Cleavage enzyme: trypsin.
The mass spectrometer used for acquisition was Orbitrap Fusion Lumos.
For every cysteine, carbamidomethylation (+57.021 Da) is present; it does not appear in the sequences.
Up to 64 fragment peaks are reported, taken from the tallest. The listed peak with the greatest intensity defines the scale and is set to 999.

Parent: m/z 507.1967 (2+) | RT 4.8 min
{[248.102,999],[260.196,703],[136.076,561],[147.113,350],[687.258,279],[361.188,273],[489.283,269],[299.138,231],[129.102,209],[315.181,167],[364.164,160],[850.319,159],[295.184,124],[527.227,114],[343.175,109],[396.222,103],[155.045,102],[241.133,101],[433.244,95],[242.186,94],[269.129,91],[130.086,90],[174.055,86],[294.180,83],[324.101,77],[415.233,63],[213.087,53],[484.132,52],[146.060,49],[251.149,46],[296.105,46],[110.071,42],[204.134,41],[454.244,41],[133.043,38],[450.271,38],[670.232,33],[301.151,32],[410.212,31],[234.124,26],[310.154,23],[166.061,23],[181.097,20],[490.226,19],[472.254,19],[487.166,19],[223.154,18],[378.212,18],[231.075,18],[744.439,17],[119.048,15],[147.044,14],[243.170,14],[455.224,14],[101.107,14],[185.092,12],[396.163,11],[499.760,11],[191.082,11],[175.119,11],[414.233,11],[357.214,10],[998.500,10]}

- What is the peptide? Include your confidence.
  YYCYCGK
Conf.: 0.99

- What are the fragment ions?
  136.08,imm(Y)
147.11,y(1)
687.26,y(5)
299.14,a(2)
129.10,y(1)-H2O
364.16,y(3)
850.32,y(6)
527.23,y(4)
130.09,y(1)-NH3
484.13,int. CYC
204.13,y(2)
133.04,imm(C(cam))
670.23,y(5)-NH3
487.17,b(3)
101.11,imm(K)

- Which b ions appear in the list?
  b3.